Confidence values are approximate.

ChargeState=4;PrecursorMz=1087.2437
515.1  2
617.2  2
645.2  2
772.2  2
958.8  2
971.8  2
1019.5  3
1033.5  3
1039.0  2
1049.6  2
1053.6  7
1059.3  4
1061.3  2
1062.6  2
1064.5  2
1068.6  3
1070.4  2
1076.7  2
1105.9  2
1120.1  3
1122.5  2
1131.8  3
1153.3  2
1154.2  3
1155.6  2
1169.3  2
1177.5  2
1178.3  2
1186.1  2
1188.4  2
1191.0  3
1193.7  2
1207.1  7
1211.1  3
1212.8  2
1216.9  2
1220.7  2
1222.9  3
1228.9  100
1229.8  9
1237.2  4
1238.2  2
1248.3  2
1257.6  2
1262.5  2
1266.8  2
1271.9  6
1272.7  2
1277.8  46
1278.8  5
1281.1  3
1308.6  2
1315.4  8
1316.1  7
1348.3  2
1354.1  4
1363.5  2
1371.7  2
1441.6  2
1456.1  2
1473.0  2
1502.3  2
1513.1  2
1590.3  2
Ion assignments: y32^3 (1228.9), y33^3 (1277.8), b5 (515.1)
Ranked matches:
#1 DTANLFPQTSLTLHM[+15.9949]WPDTEGTFNVEC[+57.0215]LTTDHYTGGMK with an M+1 precursor - 0.60
Measured neutral mass: 4344.946 Da (M+1 peak)

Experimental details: The sample was sourced from Homo sapiens. Sample details: material: blood plasma, immunodepleted of 14 abundant proteins. Peptides were produced with trypsin as the protease. The fragmentation method was CID, and the measurements were made on LTQ Orbitrap Elite. Fragment masses are of low resolution, good to about 0.5 m/z.